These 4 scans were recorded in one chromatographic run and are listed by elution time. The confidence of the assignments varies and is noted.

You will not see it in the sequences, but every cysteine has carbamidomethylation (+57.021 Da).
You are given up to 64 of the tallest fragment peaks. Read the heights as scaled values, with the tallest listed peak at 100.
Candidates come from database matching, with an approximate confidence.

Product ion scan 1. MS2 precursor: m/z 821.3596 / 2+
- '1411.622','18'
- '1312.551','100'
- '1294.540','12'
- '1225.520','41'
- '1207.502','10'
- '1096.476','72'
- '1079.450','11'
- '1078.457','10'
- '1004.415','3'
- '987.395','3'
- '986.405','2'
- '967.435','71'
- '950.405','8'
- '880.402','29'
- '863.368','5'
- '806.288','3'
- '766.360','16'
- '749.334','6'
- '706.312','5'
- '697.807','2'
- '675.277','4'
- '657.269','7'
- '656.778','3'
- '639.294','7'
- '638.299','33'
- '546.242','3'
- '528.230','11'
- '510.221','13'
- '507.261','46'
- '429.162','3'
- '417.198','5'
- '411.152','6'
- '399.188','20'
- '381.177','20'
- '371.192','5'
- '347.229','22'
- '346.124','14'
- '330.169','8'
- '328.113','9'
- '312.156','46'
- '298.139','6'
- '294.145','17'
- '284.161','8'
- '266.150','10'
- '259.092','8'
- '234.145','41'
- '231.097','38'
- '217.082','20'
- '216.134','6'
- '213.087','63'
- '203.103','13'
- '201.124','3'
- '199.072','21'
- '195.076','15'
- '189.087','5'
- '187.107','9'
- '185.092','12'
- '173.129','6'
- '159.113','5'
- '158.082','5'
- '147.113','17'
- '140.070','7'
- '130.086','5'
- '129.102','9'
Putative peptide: unidentified

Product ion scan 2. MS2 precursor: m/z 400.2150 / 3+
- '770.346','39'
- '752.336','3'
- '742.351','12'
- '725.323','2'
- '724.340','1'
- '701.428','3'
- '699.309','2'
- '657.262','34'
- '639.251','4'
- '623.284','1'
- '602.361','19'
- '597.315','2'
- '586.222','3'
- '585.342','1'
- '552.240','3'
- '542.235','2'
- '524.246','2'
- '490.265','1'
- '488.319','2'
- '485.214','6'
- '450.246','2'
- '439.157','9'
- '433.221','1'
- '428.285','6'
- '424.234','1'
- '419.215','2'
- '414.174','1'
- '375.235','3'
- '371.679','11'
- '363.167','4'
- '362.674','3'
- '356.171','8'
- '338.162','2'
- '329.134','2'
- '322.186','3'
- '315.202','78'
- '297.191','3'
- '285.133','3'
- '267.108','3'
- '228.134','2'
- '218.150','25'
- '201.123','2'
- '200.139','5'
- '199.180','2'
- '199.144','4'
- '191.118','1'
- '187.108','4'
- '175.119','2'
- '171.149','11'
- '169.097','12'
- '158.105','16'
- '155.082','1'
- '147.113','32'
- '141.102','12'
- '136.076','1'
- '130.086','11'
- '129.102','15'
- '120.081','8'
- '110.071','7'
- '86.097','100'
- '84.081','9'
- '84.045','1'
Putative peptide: AFHEGDLLPAK as its M+1 isotope (0.99)
Fragment matches:
imm(E-H2O)	84.045
imm(K-NH3)	84.081
imm(L/I)	86.097
imm(H)	110.071
imm(F)	120.081
y1-H2O	129.102
y1-NH3	130.086
int(PA-CO)	141.102
y1	147.113
y3++	158.105
int(PA)	169.097
a2	191.118
y2-H2O	200.139
y2-NH3	201.123
y2	218.150
int(HE)	267.108
int(FH)	285.133
y3-H2O	297.191
y3	315.202
b6++	329.134
b3-H2O	338.162
b3	356.171
int(FHE)	414.174
y4	428.285
int(HEGD)	439.157
b4	485.214
y9++	490.265
b5	542.235
b6-H2O	639.251
b6	657.262
a7	742.351
b7-H2O	752.336
b7	770.346

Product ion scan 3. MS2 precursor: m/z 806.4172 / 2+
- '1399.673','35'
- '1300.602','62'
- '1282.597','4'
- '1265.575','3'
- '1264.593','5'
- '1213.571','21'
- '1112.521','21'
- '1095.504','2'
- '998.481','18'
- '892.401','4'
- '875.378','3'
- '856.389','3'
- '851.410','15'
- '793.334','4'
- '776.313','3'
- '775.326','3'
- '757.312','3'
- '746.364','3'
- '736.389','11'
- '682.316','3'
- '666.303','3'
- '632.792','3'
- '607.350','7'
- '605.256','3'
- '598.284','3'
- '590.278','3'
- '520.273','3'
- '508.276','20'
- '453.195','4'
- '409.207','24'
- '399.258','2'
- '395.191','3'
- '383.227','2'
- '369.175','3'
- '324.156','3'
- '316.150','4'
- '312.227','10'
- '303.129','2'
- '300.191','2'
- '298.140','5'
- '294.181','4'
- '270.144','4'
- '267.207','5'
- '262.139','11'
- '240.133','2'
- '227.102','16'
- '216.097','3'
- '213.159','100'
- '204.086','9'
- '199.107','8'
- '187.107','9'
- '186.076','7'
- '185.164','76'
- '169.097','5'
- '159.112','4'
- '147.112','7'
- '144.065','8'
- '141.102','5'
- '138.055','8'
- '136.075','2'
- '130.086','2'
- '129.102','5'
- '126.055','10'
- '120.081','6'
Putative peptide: none found

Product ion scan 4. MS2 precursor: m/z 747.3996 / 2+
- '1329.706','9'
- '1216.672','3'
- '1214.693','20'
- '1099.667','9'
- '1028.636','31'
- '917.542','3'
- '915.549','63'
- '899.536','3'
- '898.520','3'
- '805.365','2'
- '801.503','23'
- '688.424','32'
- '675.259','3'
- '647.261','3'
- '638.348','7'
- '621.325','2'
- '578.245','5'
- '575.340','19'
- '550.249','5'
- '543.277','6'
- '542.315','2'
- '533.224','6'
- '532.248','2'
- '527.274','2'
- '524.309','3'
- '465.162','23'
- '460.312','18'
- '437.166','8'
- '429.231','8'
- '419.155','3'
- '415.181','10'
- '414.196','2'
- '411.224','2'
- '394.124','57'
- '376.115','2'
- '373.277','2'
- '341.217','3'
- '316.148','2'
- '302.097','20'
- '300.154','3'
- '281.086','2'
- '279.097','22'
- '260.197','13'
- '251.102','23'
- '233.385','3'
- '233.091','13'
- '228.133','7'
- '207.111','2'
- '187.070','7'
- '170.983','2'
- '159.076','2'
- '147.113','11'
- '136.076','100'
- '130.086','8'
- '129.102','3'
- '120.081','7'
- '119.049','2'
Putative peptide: YDDALQLVDSIIK as its M+1 isotope (0.90); or YDDALQVLDSIIK as its M+1 isotope (0.10)
Fragment matches, taking the likeliest candidate:
y1-H2O	129.102
y1-NH3	130.086
imm(Y)	136.076
y1	147.113
int(DA-CO)	159.076
int(DA)	187.070
a2	251.102
y2	260.197
b2	279.097
int(DAL)	300.154
int(DDA)	302.097
int(DSI)	316.148
int(QLV)	341.217
y3	373.277
b3-H2O	376.115
b3	394.124
int(DDAL)	415.181
int(DSII)	429.231
a4	437.166
y4	460.312
b4	465.162
a5	550.249
y5	575.340
b5	578.245
y8-NH3	898.520
y8	915.549
y9	1028.636
y10	1099.667
y11	1214.693

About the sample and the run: Digestion of the proteins employed trypsin. Instrument of acquisition: Q Exactive Plus.